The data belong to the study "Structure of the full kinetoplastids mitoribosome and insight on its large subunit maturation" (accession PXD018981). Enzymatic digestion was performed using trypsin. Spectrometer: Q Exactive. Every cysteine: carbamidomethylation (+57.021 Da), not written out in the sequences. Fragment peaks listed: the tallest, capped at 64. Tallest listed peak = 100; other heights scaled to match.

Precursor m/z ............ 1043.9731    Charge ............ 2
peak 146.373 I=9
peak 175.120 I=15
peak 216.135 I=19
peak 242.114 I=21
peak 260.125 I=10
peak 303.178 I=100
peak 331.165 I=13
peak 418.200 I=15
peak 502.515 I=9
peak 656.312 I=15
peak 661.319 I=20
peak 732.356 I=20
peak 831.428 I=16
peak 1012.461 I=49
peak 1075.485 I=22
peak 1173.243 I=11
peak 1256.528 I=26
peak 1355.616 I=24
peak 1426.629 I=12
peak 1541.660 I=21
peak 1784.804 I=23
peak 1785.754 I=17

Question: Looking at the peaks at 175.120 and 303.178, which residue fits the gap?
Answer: Taking the difference yields 128.058, in agreement with glutamine (Q), residue mass 128.059.

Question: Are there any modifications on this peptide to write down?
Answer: No modification to report.

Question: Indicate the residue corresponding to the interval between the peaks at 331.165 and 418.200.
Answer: Taking the difference yields 87.035, in agreement with serine (S), residue mass 87.032.

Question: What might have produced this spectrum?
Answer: STAASKDAVEDGNNAHTDQR
Probability correct: 0.99

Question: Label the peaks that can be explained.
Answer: y2 303.18, y9 1012.46, y11 1256.53, y12 1355.62, b18 1784.80, b11 1075.49, y14 1541.66, b3-H2O 242.11, b8 732.36, b7 661.32, internal SK 216.14, b9 831.43, b5 418.20, y1 175.12, y5 656.31, b4 331.17, y13 1426.63, b3 260.13

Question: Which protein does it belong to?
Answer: Uncharacterized protein (LtaPh_0305800, A0A640K7D3, Leishmania tarentolae), residues 256 to 275.

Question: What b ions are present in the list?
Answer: b3, b4, b5, b7, b8, b9, b11 and b18.